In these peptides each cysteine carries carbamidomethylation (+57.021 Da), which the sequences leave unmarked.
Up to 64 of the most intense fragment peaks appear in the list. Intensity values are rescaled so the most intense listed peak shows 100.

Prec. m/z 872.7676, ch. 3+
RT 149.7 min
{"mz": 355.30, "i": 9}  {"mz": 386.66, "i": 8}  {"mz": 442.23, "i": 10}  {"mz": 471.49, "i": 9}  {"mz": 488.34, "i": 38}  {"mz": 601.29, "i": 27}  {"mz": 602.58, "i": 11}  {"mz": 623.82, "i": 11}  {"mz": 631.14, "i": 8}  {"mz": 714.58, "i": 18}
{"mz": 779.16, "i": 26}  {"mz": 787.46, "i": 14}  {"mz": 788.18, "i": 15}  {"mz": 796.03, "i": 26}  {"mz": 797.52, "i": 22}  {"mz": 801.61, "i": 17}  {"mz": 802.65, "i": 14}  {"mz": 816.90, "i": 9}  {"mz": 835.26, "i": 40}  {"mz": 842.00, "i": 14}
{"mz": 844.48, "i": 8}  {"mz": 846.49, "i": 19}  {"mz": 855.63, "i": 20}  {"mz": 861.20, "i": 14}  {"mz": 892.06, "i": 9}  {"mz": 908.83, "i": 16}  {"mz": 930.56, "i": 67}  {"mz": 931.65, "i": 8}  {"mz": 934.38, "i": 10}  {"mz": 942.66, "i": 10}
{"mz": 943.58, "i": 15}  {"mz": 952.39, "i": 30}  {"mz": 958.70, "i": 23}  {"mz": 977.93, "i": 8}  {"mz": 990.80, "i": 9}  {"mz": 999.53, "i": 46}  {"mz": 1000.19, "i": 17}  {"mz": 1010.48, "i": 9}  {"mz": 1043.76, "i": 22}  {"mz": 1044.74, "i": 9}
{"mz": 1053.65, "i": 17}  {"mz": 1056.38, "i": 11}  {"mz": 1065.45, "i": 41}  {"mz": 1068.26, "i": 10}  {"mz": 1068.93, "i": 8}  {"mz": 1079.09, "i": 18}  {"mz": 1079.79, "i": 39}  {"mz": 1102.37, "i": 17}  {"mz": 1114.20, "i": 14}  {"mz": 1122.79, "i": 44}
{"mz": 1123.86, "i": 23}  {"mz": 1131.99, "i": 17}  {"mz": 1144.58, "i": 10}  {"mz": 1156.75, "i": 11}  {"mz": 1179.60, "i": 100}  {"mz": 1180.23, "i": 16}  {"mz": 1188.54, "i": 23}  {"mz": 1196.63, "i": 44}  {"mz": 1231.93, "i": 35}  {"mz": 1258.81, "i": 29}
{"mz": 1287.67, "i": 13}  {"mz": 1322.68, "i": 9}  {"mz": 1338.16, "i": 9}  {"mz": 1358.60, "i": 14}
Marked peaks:
- b3+, 355.30
- y4+, 488.34
- y6+, 714.58
- b14++, 787.46
- b7+, 797.52
- y7+, 801.61
- b15-H2O++, 835.26
- b16++, 908.83
- y8+, 930.56
- y8+ M+1, 931.65
- b17++, 952.39
- b18-H2O++, 999.53
- y9+, 1043.76
- y9+ M+1, 1044.74
- b19++, 1065.45
- b20++, 1122.79
- b10+, 1156.75
- b22++, 1231.93
- y11+, 1258.81
- b11+, 1287.67
Sequence: LQISPEETEEMANTLESILDFAK(+8)
Posterior probability: 99%
PTMs: a heavy SILAC label on K23; Chemical formula: C107[13C]6H182N24[15N]2O42S; Protein match: Aspartyl/glutamyl-tRNA(Asn/Gln) amidotransferase subunit C (gatC, A6QIC9); Location: 18-40; Organism: Staphylococcus aureus; Observed mass: 2615.281 Da

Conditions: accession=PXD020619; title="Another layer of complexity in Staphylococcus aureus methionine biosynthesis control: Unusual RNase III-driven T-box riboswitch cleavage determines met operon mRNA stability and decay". The sample under study is from Staphylococcus aureus subsp. aureus str. Newman. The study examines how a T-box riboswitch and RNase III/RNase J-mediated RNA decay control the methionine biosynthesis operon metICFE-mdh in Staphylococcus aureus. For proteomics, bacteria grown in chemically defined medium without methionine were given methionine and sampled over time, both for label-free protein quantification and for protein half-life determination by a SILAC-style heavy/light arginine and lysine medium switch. Enzymatic digestion was performed using trypsin. Ions fragmented via CID. Fragment m/z values are accurate only to about 0.5.